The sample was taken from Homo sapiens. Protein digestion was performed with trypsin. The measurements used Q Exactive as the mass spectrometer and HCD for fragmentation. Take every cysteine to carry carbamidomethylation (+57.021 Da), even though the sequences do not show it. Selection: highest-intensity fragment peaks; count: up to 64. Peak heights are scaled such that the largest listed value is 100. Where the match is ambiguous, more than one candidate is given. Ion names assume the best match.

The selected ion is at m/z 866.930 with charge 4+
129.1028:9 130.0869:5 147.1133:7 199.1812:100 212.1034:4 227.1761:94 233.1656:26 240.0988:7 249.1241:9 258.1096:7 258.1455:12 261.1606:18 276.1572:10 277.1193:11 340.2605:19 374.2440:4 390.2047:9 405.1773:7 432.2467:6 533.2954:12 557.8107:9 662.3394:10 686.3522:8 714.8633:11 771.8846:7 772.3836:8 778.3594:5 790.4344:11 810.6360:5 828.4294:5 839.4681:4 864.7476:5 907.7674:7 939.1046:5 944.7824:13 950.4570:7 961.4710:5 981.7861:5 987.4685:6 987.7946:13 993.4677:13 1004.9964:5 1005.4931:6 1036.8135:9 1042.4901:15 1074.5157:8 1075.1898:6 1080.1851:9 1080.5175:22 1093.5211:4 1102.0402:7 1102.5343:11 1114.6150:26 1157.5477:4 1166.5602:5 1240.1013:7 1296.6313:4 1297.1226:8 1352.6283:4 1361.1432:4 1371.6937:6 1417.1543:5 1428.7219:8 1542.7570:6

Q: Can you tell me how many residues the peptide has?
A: It contains 30 residues.

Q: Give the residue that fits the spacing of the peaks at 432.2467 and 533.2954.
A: The match is threonine (T): gap 101.0487, residue mass 101.0477.

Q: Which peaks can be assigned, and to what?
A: 147.1133 y1 +K; 276.1572 y2 +E; 432.2467 y4 +GV; 533.2954 y5 +T; 662.3394 y6 +E; 790.4344 y7 +K; 1114.6150 y10 +PNL; 557.8107 y10^2; 1371.6937 y12 +PC; 686.3522 y12^2; 1428.7219 y13 +G; 714.8633 y13^2; 1542.7570 y14 +N; 771.8846 y14^2; 828.4294 y15^2 +L; 961.4710 y17^2 +HE; 1004.9964 y18^2 +S; 1102.0402 y20^2 +GH; 1296.6313 y23^2 +NFQ; 864.7476 y23^3; 1361.1432 y24^2 +E; 907.7674 y24^3; 950.4570 y25^3 +Q; 993.4677 y26^3 +E; 1042.4901 y27^3 +F; 1080.1851 y28^3 +I; 227.1761 b2 +II; 340.2605 b3 +I; 772.3836 b13^2; 129.1028 y1-H2O; 130.0869 y1-NH3; 258.1455 y2-H2O; 1093.5211 y20-NH3^2; 1157.5477 y21-NH3^2; 1352.6283 y24-NH3^2; 199.1812 a2; 212.1034 internal PN; 233.1656 internal IF-CO; 240.0988 internal EQ-H2O; 249.1241 internal FE-CO; 258.1096 internal EQ; 261.1606 internal IF; 277.1193 internal FE; 374.2440 internal IIF; 390.2047 internal IFE; 405.1773 internal FEQ; 1005.4931 y18^2+i; 1080.5175 y28^3+i; 1102.5343 y20^2+i; 1297.1226 y23^2+i

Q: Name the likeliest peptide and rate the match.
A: IIIFEQENFQGHSHELNGPCPNLKETGVEK [99%]

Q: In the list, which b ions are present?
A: b2, b3 and b13.

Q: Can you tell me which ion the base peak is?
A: m/z 199.1812 corresponds to a2, i.e. the first 2 residues (II), charge 1+, minus CO.

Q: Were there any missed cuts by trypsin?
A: Cleavage did not occur after K24; the total is 1.